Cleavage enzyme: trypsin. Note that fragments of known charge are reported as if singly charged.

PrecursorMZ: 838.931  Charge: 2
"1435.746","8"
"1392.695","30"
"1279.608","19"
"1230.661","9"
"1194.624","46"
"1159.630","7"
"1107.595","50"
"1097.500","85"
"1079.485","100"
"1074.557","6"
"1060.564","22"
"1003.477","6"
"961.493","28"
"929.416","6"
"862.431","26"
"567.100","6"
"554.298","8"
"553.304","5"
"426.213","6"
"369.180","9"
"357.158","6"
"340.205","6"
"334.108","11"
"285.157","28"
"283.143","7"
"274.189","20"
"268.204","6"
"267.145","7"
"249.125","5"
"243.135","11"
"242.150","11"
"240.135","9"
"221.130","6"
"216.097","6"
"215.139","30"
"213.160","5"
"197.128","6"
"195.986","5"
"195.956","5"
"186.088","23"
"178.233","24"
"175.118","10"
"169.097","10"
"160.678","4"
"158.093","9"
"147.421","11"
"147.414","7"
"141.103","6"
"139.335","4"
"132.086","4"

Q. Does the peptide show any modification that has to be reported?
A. Yes. To be listed: oxidation on M3 and deamidation on N13.

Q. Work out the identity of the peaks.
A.
| m/z | ion |
|---|---|
| 175.12 | y1 |
| 274.19 | y2 |
| 862.43 | y8 |
| 961.49 | y9 |
| 1060.56 | y10 |
| 1159.63 | y11 |
| 1230.66 | y12 |
| 334.11 | b3 |
| 158.09 | y1-17 |

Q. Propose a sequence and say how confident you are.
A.
1) EGM[Oxidation]IAVVVGSITN[Deamidated]DVR	probable, 90%

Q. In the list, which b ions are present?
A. b3.

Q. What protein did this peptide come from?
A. Large ribosomal subunit protein eL18 (LOC113498215, A0A7E5W030, Trichoplusia ni), residues 601 to 616.

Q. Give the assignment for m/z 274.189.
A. The signal at m/z 274.189 corresponds to y2, namely the last 2 residues (VR), charge 1+.